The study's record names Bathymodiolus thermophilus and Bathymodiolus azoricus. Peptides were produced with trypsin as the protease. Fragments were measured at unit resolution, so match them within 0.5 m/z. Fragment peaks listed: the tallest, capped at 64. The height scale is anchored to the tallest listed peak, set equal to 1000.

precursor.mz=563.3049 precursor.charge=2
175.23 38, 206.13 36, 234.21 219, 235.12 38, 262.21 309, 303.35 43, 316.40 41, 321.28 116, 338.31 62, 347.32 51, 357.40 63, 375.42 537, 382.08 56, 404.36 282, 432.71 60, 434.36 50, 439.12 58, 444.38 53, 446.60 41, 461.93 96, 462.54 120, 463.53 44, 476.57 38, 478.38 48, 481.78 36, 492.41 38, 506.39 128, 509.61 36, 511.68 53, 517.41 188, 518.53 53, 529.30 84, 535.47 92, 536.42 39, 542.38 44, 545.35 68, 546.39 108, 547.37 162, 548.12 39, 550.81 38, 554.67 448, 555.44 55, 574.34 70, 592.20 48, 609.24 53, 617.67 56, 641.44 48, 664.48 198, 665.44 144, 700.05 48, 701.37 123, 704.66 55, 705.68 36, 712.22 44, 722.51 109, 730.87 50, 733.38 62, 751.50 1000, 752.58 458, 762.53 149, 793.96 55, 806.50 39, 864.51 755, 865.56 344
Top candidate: NFLSFITQR
Estimated confidence: 99%
Other contenders: none found
Elemental formula: C52H80N14O14
Precursor mass error: -2.3 ppm
Matched intensity: 65%
Bonds covered: 8 of 8
Observed mass: 1124.595 Da
Peak annotations: 175.23: y1, 234.21: a2, 262.21: b2, 303.35: y2, 347.32: a3, 375.42: b3, 404.36: y3, 434.36: a4, 444.38: b4-H2O, 506.39: y8++, 517.41: y4, 518.53: y4 isotope, 554.67: precursor-H2O++, 664.48: y5, 722.51: b6, 751.50: y6, 752.58: y6 isotope, 806.50: b7-NH3, 864.51: y7, 865.56: y7 isotope